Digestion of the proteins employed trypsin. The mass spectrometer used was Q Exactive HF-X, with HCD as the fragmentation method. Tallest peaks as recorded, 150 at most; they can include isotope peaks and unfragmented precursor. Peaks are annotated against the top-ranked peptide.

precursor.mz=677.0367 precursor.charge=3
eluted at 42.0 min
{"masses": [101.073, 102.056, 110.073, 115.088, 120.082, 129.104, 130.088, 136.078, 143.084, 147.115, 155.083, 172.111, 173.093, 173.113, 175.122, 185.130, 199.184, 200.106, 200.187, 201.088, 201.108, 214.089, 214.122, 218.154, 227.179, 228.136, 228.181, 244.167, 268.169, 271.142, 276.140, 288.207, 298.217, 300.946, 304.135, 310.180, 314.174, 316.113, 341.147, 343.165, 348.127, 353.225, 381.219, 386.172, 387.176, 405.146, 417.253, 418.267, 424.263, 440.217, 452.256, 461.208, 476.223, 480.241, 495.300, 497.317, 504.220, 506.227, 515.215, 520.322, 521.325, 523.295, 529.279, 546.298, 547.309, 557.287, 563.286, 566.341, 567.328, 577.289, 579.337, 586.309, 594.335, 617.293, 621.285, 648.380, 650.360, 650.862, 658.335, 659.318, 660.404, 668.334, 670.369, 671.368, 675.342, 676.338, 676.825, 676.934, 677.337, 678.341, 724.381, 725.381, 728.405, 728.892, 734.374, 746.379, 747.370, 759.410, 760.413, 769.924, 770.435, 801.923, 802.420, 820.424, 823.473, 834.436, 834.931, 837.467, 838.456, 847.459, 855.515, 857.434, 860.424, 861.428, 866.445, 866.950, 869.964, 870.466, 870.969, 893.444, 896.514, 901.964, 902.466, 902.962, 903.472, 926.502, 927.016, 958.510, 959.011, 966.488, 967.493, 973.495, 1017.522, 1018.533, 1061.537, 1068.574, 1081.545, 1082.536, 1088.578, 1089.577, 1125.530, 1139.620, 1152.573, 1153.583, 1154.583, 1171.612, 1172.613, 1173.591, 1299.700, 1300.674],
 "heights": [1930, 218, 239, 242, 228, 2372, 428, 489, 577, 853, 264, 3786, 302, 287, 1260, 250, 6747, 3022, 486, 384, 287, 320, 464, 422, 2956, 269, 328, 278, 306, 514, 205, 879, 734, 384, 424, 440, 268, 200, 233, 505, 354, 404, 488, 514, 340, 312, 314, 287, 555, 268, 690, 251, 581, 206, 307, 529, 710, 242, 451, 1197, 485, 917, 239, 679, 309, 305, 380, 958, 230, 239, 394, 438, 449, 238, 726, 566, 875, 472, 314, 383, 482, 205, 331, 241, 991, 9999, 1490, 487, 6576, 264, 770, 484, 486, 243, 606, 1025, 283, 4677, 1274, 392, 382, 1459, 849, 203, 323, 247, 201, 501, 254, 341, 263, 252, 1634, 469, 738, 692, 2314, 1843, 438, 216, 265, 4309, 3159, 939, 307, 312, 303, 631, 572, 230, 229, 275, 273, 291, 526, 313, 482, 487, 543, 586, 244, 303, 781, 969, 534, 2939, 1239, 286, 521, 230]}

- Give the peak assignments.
  immonium E 102.056; y1 175.122; a2 199.184; a2 M+1 200.187; b2 227.179; b2 M+1 228.181; y2 288.207; b3 298.217; int M(ox)GV 304.135; int IAE 314.174; int AEM(ox) 348.127; y3 417.253; y4 546.298; y10^2 586.309; y11^2 650.360; y11^2 M+1 650.862; y5 675.342; y13^2 728.405; y6 746.379; y14-64^2 769.924; y14^2 801.923; y14^2 M+1 802.420; y15-18^2 857.434; y7 860.424; y7 M+1 861.428; y15^2 866.445; y15^2 M+1 866.950; y16-64^2 869.964; y16-64^2 M+1 870.466; y16-64^2 M+2 870.969; y16-17^2 893.444; y16^2 901.964; y16^2 M+1 902.466; y16^2 M+2 902.962; y16^2 M+3 903.472; y17-64^2 926.502; y17^2 958.510; y17^2 M+1 959.011; y10 1171.612; y10 M+1 1172.613; y11 1299.700

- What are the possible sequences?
  IIAEM(ox)GVKPTINAEEEIR
Match confidence: confident, 99%
Probable second peptide in the scan: LNDYLIANNM(ox)R (2+, m/z 676.84): b2 228.136; b3 343.165; y5 621.285; y6 734.374; y7 847.459